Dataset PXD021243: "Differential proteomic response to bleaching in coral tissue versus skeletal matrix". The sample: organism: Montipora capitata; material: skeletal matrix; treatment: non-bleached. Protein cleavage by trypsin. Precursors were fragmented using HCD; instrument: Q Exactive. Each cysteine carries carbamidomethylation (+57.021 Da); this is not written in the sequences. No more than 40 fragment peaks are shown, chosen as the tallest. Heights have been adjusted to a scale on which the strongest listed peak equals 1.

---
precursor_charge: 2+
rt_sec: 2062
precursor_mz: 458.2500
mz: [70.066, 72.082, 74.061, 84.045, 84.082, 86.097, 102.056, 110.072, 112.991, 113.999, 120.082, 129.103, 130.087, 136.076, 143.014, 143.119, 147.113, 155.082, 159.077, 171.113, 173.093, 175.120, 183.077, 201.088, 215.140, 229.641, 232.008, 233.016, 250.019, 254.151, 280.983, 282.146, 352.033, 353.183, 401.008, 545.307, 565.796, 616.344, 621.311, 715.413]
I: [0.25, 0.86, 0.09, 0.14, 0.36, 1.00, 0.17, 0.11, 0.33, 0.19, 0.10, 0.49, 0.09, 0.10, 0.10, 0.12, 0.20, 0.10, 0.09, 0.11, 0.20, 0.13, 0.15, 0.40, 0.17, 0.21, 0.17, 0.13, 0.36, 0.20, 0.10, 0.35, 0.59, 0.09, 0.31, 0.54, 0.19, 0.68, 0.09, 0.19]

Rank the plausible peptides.
EAVASPVSR (confident)

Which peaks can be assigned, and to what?
175.120 y1 | 229.641 y4²⁺ | 545.307 y5 | 616.344 y6 | 715.413 y7 | 201.088 b2 | 183.077 b2-H2O | 282.146 b3-H2O | 353.183 b4-H2O | 102.056 a1 | 173.093 a2 | 143.119 int AV-CO | 159.077 int AS | 171.113 int AV | 70.066 immonium P | 72.082 immonium V | 84.045 immonium E-H2O

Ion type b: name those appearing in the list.
b2.

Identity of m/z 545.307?
At m/z 545.307: y5, corresponding to the last 5 residues (SPVSR), charge 1+.

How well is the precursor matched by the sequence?
theoretical_mz=458.2483; error=+3.6 ppm.